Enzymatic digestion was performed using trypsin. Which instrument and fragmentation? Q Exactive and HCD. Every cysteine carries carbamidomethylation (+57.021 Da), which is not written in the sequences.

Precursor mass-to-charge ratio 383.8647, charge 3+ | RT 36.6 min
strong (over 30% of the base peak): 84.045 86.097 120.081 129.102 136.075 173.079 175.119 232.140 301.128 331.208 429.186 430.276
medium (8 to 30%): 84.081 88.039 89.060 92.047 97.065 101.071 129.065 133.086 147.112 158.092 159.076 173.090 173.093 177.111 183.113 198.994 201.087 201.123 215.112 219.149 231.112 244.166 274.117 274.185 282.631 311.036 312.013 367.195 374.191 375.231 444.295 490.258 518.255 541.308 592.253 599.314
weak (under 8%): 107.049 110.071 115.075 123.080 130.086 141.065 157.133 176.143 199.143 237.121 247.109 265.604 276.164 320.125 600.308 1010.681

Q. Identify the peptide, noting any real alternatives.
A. YHQYQVVGR, probability 99%

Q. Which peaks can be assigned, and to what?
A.
- 136.075: Imm-Y
- 331.208: y3
- 175.119: y1
- 84.045: Imm-Q-17
- 232.140: y2
- 429.186: b3
- 430.276: y4
- 301.128: b2
- 101.071: Imm-Q
- 215.112: y2-17
- 541.308: y5-17
- 158.092: y1-17
- 592.253: b4
- 110.071: Imm-H

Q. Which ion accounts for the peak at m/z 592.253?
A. The identity of the m/z 592.253 peak is b4: the first 4 residues (YHQY), charge 1+.

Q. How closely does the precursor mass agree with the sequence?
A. Using the theoretical m/z of 383.8648, one obtains an error of -0.4 ppm.